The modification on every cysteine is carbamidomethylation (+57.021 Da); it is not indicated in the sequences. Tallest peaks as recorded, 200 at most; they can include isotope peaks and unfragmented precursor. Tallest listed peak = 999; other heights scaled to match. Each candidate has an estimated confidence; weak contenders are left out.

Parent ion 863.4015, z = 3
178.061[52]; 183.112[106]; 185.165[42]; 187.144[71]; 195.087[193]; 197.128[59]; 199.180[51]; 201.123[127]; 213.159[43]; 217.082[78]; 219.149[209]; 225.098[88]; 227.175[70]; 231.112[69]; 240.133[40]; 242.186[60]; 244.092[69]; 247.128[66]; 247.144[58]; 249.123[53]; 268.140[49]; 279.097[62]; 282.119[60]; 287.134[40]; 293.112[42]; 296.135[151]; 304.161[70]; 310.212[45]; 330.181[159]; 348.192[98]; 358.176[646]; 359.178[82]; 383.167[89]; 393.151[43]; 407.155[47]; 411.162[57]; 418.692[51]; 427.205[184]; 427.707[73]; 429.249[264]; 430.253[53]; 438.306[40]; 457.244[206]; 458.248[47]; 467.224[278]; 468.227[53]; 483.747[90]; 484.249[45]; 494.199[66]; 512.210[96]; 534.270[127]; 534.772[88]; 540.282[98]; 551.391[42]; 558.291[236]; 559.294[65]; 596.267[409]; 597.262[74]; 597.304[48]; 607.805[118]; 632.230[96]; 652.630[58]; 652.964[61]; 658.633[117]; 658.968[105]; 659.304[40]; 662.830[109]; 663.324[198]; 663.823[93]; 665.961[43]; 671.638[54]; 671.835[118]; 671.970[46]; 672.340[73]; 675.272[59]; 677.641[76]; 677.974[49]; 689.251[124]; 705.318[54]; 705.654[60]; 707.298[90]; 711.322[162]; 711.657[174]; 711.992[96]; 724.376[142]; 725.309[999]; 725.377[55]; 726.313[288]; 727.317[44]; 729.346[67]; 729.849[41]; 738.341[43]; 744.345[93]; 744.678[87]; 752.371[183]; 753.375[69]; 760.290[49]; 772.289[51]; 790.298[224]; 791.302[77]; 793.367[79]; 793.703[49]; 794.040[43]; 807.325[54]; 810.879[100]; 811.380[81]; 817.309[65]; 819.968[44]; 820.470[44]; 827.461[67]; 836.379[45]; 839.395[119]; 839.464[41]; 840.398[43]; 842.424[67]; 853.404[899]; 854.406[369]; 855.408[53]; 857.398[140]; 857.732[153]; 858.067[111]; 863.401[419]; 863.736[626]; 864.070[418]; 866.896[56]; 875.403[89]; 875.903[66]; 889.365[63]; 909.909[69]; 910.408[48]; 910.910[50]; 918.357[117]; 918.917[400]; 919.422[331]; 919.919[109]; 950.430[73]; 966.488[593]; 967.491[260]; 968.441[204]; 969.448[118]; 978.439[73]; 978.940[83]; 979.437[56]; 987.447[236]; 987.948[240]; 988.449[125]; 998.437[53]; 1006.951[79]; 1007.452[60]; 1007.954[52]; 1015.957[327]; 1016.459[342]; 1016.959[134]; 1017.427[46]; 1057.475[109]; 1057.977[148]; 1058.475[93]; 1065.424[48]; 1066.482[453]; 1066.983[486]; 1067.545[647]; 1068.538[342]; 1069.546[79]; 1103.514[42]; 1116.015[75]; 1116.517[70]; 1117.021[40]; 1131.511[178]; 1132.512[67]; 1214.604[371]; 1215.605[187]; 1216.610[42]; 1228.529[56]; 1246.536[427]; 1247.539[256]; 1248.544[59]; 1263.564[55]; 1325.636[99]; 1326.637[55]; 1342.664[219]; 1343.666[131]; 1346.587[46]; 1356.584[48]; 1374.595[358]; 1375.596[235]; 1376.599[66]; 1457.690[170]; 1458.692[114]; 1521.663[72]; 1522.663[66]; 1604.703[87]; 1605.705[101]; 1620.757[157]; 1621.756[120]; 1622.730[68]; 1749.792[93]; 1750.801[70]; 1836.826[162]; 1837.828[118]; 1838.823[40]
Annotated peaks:
a_2 183.112
int. GH 195.087
int. VT 201.123
int. SE 217.082
int. VF-CO 219.149
int. HS 225.098
int. FT-H2O 231.112
int. LK 242.186
int. DQ 244.092
int. VF 247.144
int. FT 249.123
int. YD 279.097
int. GHS 282.119
y_2-NH3 287.134
int. EY 293.112
int. TGH 296.135
y_2 304.161
a_3 330.181
int. FVT 348.192
b_3 358.176
b_3 13C 359.178
int. TGHS 383.167
int. YDQ 407.155
int. GHSE 411.162
y_6-NH3 2+ 418.692
y_6 2+ 427.205
y_6 2+ 13C 427.707
a_4 429.249
a_4 13C 430.253
b_4 457.244
b_4 13C 458.248
y_3 467.224
y_3 13C 468.227
y_7 2+ 483.747
y_7 2+ 13C 484.249
y_8 2+ 534.270
y_8 2+ 13C 534.772
b_5-H2O 540.282
b_5 558.291
b_5 13C 559.294
y_4 596.267
b_6-H2O 597.304
y_9 2+ 607.805
y_10-H2O 2+ 662.830
y_10-NH3 2+ 663.324
y_10-NH3 2+ 13C 663.823
y_10 2+ 671.835
y_10 2+ 13C 672.340
y_5-H2O 707.298
a_7 724.376
y_5 725.309
a_7 13C 725.377
y_5 13C 726.313
y_5 13C2 727.317
y_11 2+ 729.346
y_11 2+ 13C 729.849
y_18 3+ 744.345
y_18 3+ 13C 744.678
b_7 752.371
b_7 13C 753.375
y_19 3+ 793.367
y_19 3+ 13C 793.703
y_19 3+ 13C2 794.040
y_12 2+ 810.879
y_12 2+ 13C 811.380
y_6-NH3 836.379
y_6 853.404
y_6 13C 854.406
y_6 13C2 855.408
precursor-H2O 3+ 857.398
precursor-H2O 3+ 13C 857.732
precursor-H2O 3+ 13C2 858.067
precursor 3+ 863.401
precursor 3+ 13C 863.736
precursor 3+ 13C2 864.070
y_13 2+ 875.403
y_13 2+ 13C 875.903
y_14-H2O 2+ 909.909
y_14-H2O 2+ 13C 910.408
y_14-H2O 2+ 13C2 910.910
y_14 2+ 918.917
y_14 2+ 13C 919.422
y_14 2+ 13C2 919.919
b_9-H2O 950.430
y_7 966.488
y_7 13C 967.491
b_9 968.441
b_9 13C 969.448
y_15-H2O 2+ 978.439
y_15-H2O 2+ 13C 978.940
y_15-H2O 2+ 13C2 979.437
y_15 2+ 987.447
y_15 2+ 13C 987.948
y_15 2+ 13C2 988.449
y_16-H2O 2+ 1006.951
y_16-H2O 2+ 13C 1007.452
y_16-H2O 2+ 13C2 1007.954
y_16 2+ 1015.957
y_16 2+ 13C 1016.459
y_16 2+ 13C2 1016.959
y_17-H2O 2+ 1057.475
y_17-H2O 2+ 13C 1057.977
y_17-H2O 2+ 13C2 1058.475
y_17 2+ 1066.482
y_17 2+ 13C 1066.983
y_8 1067.545
a_10 1103.514
y_18 2+ 1116.015
y_18 2+ 13C 1116.517
y_18 2+ 13C2 1117.021
b_10 1131.511
b_10 13C 1132.512
y_9 1214.604
y_9 13C 1215.605
y_9 13C2 1216.610
b_11-H2O 1228.529
b_11 1246.536
b_11 13C 1247.539
b_11 13C2 1248.544
y_10-NH3 1325.636
y_10-NH3 13C 1326.637
y_10 1342.664
y_10 13C 1343.666
b_12-H2O 1356.584
b_12 1374.595
b_12 13C 1375.596
b_12 13C2 1376.599
y_11 1457.690
y_11 13C 1458.692
b_13 1521.663
b_13 13C 1522.663
b_14-H2O 1604.703
b_14-H2O 13C 1605.705
y_12 1620.757
y_12 13C 1621.756
y_13 1749.792
y_13 13C 1750.801
y_14 1836.826
y_14 13C 1837.828
y_14 13C2 1838.823
Assignment: [-17.0265]-QVFVTGHSEYDQFTLKEEYER [0.99]
Mods: cyclisation to pyroglutamate on the N-terminus
Formula: C117H166N28O39
Precursor error: -1.6 ppm
Bonds covered: 18 of 20
Measured neutral mass: 2587.183 Da

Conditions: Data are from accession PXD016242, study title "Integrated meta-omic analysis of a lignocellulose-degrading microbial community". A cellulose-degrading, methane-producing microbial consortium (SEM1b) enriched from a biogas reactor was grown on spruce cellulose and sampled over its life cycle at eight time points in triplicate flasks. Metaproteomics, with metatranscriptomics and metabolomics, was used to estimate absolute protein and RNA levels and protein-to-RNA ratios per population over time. Sample details: organism: SEM1b microbial consortium (Ruminiclostridium thermocellum, Coprothermobacter proteolyticus, Methanothermobacter thermautotrophicus and others); material: cells from culture; medium: spruce cellulose medium; time: 13 h. The proteins underwent trypsin digestion. How were the spectra acquired? On Q Exactive, using HCD.